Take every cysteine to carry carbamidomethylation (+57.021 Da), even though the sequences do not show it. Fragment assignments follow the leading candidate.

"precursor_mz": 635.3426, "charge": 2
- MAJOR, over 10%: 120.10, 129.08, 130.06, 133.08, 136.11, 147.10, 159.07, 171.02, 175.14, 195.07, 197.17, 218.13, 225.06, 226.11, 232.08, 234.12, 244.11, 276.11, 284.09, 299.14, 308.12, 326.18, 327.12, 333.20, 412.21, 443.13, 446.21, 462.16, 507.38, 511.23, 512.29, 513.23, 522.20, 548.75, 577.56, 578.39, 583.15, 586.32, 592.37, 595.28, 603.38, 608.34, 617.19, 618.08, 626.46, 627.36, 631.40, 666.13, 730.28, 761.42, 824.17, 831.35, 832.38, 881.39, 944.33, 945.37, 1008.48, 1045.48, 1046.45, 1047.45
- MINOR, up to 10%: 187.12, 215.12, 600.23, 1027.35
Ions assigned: {"147.10": "y1 +K", "218.13": "y2 +A", "333.20": "y3 +D", "446.21": "y4 +L", "730.28": "y7 +GNL", "831.35": "y8 +T", "1045.48": "y10 +TL", "225.06": "b2 +SH", "326.18": "b3 +T", "129.08": "y1-18", "308.12": "b3-18", "522.20": "b5-18", "626.46": "parent-18^2"}
Rank 1: SHTLTGNLLDAK
ID confidence: very strong, 99%
Monoisotopic mass: 1268.6725 Da
Backbone bonds with an ion: 8 of 11
Neutral mass: 1268.671 Da
Order taken from the database: S1-H2, G6-L8

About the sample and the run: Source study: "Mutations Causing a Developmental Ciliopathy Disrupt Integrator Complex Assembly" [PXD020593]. Species in the dataset: Drosophila melanogaster and Homo sapiens. Experimental condition: strain: S2. Proteolysis: trypsin. Acquisition was done on Orbitrap Fusion. Expect fragment mass errors of up to 0.5 m/z.